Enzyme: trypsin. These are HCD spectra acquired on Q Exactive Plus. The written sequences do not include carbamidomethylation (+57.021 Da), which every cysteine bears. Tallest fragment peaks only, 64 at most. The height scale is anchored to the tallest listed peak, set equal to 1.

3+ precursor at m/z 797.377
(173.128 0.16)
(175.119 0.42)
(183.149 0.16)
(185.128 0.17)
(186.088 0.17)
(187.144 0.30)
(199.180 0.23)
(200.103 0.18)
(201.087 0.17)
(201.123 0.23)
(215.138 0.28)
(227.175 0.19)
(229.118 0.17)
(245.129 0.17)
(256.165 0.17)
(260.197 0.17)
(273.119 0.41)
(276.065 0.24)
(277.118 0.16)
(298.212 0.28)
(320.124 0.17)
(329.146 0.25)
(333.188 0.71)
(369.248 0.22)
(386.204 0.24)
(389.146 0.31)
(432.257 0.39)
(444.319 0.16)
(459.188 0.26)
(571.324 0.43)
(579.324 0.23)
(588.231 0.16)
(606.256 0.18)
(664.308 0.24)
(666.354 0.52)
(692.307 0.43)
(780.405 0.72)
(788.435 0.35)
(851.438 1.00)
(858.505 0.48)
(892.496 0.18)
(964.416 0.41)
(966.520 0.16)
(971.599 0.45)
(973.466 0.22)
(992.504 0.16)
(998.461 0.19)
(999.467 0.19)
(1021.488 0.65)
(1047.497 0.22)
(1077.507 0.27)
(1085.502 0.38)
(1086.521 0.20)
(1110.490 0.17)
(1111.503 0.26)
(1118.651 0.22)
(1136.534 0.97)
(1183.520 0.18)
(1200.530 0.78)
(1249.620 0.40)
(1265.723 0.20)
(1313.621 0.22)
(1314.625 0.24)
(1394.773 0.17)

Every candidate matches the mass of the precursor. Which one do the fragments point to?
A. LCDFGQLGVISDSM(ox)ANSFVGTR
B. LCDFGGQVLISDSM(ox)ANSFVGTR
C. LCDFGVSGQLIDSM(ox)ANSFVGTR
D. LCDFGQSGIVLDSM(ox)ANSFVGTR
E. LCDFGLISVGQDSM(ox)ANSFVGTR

Option: C; peptide: LCDFGVSGQLIDSM(ox)ANSFVGTR.

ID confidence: 0.99
Matched peaks:
- 175.119: y1
- 273.119: SGQ internal
- 320.124: DFG internal
- 333.188: y3
- 386.204: SGQL internal
- 389.146: b3
- 432.257: y4
- 579.324: y5
- 664.308: a6
- 666.354: y6
- 692.307: b6
- 780.405: y7
- 851.438: y8
- 964.416: b9
- 998.461: y9
- 999.467: y9 iso1
- 1077.507: b10
- 1085.502: y10
- 1136.534: y11-CH4SO
- 1183.520: y11-NH3
- 1200.530: y11
- 1249.620: y12-CH4SO
- 1313.621: y12
- 1314.625: y12 iso1